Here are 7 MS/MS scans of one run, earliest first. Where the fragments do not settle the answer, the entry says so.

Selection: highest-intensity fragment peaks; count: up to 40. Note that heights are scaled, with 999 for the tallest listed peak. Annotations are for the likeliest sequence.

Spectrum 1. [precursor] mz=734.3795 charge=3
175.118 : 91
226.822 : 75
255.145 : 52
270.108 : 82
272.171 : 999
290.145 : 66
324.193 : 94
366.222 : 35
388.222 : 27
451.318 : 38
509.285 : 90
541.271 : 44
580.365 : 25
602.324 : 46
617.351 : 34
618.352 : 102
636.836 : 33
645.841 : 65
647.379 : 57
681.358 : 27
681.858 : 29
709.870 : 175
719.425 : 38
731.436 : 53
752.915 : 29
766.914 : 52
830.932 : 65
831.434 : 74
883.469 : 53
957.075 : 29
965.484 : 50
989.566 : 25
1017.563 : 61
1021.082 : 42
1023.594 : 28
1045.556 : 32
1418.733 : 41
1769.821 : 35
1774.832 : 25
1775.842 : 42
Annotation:
175.118  y1
255.145  y2-NH3
270.108  internal PGD
272.171  y2
324.193  b3++
388.222  b4++
509.285  b6++
541.271  y5
602.324  b7++
636.836  b8-H2O++
645.841  b8++
647.379  b3
681.358  b9++
681.858  b9++ isotope
709.870  b10++
830.932  b12++
831.434  b12++ isotope
965.484  b15++
989.566  a6
1017.563  b6
1418.733  b10
ID: [TMTpro]-RADQIQ[Deamidated]WSAGIEPGDPR
Probability correct: 95%
Molecular formula: C89[13C]7H150N26[15N]2O31; Intensity explained: 73%; Cleavages seen: 10 of 16; Observed mass: 2200.117 Da; Order not fixed by the main ion series: R1-D3, I5-Q6, I11-E12, P13-D15

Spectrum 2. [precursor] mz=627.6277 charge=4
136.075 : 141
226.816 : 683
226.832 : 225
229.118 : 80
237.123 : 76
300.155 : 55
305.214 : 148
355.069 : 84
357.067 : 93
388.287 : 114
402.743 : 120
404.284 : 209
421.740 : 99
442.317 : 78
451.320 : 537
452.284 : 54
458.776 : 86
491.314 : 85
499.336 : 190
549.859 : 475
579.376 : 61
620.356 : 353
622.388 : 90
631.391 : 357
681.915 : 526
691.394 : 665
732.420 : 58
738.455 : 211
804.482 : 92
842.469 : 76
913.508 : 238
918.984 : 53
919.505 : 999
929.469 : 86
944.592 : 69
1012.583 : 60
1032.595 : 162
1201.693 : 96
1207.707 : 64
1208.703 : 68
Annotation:
136.075  immonium Y
229.118  internal LD
300.155  internal ALD
305.214  cleaved tag
404.284  b1
442.317  y2++
451.320  y1
491.314  b2
499.336  y3++
549.859  y4++
620.356  b3
622.388  y5-H2O++
631.391  y5++
681.915  y6++
691.394  b4
738.455  y7++
804.482  b5
919.505  b6
1032.595  b7
ID: [TMTpro]-VSQ[Deamidated]ALDILTYTNK[TMTpro]K[TMTpro]
Probability correct: 99%
Molecular formula: C95[13C]21H194N20[15N]6O33; Intensity explained: 68%; Cleavages seen: 13 of 13; Observed mass: 2506.482 Da; Order not fixed by the main ion series: none

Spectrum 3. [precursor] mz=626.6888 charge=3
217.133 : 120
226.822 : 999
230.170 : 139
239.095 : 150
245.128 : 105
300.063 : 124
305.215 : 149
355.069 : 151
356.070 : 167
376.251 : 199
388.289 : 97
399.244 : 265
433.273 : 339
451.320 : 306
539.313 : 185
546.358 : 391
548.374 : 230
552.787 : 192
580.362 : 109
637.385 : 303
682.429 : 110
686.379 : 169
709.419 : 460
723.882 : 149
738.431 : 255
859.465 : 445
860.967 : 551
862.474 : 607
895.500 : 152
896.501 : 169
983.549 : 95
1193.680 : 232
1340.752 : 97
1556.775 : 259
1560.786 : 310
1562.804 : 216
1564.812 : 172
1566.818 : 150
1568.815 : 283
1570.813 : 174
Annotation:
305.215  cleaved tag
433.273  b1
451.320  y1
546.358  b2
580.362  y2
637.385  y3
709.419  b3
738.431  y4
895.500  b4
896.501  b4 isotope
ID: [TMTpro]-QLYWPFTGEK[TMTpro] at M+1
Probability correct: 50%
Also possible: [TMTpro]-QIYWPFTGEK[TMTpro] at M+1, probability 50%
Observed mass: 1877.045 Da (M+1 peak)

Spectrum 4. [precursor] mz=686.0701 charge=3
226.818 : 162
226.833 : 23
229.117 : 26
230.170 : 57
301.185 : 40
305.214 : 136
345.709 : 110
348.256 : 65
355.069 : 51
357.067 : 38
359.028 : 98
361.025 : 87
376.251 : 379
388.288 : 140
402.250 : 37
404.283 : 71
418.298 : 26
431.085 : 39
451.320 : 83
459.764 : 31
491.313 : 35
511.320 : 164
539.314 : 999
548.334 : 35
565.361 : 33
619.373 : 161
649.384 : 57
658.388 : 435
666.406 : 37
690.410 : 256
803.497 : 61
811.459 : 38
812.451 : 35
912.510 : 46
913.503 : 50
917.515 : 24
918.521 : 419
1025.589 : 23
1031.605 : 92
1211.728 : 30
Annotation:
305.214  cleaved tag
404.283  b1
451.320  y1
491.313  b2
548.334  y2-NH3
565.361  y2
619.373  b3
649.384  y3-NH3
666.406  y3
690.410  b4
803.497  b5
811.459  y4-H2O
812.451  y4-NH3
912.510  y5
918.521  b6
1025.589  y6
1031.605  b7
ID: [TMTpro]-VSQALDILT[Dehydrated]YTNK[TMTpro]
Probability correct: 85%
Also possible: none of these, probability 15%
Molecular formula: C81[13C]14H156N18[15N]4O27; Intensity explained: 34%; Cleavages seen: 11 of 12; Observed mass: 2055.188 Da; Order not fixed by the main ion series: T9-Y10

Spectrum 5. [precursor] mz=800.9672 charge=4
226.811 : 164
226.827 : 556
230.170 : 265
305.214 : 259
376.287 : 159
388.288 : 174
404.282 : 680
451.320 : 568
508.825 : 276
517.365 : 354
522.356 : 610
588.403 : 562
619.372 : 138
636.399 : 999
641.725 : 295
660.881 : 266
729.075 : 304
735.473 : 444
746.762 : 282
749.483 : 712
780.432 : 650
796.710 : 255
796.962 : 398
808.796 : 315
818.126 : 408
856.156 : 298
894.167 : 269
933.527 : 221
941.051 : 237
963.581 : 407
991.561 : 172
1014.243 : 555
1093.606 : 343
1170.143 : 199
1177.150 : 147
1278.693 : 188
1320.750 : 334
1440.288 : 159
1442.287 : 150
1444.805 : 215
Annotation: nothing assigned
ID: none found
Observed mass: 3199.840 Da

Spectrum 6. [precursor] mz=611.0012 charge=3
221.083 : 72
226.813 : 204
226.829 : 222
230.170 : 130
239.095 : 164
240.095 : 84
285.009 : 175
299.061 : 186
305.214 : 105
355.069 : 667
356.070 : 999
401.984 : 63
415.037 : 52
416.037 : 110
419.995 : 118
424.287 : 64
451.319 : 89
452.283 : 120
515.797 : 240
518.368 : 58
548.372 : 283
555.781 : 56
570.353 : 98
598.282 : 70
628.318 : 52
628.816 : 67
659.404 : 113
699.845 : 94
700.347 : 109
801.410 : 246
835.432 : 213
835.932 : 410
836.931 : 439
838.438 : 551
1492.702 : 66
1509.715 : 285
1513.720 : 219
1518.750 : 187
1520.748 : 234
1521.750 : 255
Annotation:
305.214  cleaved tag
424.287  a1
451.319  y1
452.283  b1
515.797  y6++
548.372  y2
801.410  b4
ID: [TMTpro]-FSFDAIFEPK[TMTpro] + a sodium ion in place of a proton (+21.982 Da) (site open)
Probability correct: 40%
Also possible: none of these, probability 60%
Observed mass: 1829.982 Da

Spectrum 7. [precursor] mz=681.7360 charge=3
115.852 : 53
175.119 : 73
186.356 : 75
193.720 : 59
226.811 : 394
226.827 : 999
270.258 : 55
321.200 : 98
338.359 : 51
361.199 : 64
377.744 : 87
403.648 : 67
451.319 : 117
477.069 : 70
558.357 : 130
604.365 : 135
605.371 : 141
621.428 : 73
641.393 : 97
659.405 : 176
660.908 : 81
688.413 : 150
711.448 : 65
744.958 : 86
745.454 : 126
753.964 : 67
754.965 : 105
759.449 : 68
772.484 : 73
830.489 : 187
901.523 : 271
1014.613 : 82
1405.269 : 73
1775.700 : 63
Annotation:
175.119  y1
558.357  b3
641.393  b4-H2O
659.405  b4
688.413  y5
759.449  y6
772.484  b5
830.489  y7
1014.613  y9
ID: [TMTpro]-GPVTLEQLAAAPW[Trp->Kynurenin]ILR
Probability correct: 85%
Also possible: none of these, probability 15%
Molecular formula: C88[13C]7H156N22[15N]2O25; Intensity explained: 23%; Cleavages seen: 8 of 15; Observed mass: 2042.186 Da; Order not fixed by the main ion series: G1-V3, E6-Q7, L8-A9, P12-L15

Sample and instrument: The peptides result from digestion with trypsin. Instrument: Orbitrap Fusion Lumos.